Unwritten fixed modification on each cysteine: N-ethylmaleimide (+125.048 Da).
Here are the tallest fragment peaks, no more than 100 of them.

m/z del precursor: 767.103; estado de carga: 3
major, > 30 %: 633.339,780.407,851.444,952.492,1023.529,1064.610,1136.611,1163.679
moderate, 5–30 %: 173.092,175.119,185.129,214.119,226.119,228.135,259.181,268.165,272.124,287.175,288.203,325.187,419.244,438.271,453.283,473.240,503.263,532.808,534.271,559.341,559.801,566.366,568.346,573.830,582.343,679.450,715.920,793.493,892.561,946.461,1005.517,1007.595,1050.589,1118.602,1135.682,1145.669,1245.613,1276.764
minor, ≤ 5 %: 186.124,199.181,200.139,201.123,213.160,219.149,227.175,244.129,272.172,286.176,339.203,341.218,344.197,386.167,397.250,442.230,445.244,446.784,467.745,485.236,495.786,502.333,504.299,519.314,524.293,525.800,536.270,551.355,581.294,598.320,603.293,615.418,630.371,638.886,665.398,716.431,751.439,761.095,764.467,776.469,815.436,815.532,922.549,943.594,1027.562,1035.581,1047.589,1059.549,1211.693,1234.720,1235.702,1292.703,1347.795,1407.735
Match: KPNLILNVDGVIATAFVDMLR 99%
Modifications: none
Calculated mass: 2298.2770 Da
Cleavages seen: 17 of 20
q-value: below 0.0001
Measured neutral mass: 2298.287 Da
Residues whose order the peaks leave open: K1-L4
Peaks accounted for: 1023.529: y9; 952.492: y8; 780.407: y6; 1163.679: b11; 1064.610: b10; 851.444: y7; 1136.611: y10; 633.339: y5; 534.271: y4; 419.244: y3; 582.343: b11++; 793.493: b7; 175.119: y1; 1005.517: y9-H2O; 532.808: b10++; 566.366: b5; 1118.602: y10-H2O; 892.561: b8; 679.450: b6; 1007.595: b9; 1276.764: b12; 268.165: internal-IAT-H2O; 272.124: internal-VDG; 185.129: internal-IA; 228.135: internal-NL; 453.283: b4; 503.263: y9-H2O++; 325.187: internal-PNL; 1145.669: b11-H2O; 559.801: y10-H2O++; 288.203: y2; 715.920: b14-H2O++; 573.830: b11-NH3++; 1135.682: a11; 173.092: internal-AT; 214.119: internal-NV; 438.271: b8-NH3++; 226.119: internal-ATA-H2O; 638.886: b12++; 286.176: internal-IAT; 1292.703: y12; 467.745: y8-H2O++; 504.299: b9++; 341.218: internal-NLI; 186.124: internal-NV-CO; 1347.795: b13; 524.293: b10-NH3++; 446.784: b8++; 1047.589: b10-NH3; 199.181: internal-LI-CO; 1407.735: y13; 244.129: internal-ATA; 751.439: b15-H2O++; 227.175: internal-LI; 551.355: internal-PNLIL; 397.250: b7++; 761.095: precursor-H2O+++; 213.160: internal-VI; 386.167: internal-NVDG; 776.469: b7-NH3; 630.371: b12-NH3++; 495.786: b9-NH3++; 665.398: b13-H2O++; 200.139: internal-NL-CO; 442.230: internal-LNVD

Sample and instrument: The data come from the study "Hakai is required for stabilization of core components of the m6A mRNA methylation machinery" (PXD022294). Source species: Drosophila melanogaster. The sample: strain: S2R+; material: cells; genotype: control knockdown (lacZ dsRNA). Proteins were subjected to digestion with trypsin. Setup: Q Exactive Plus, HCD.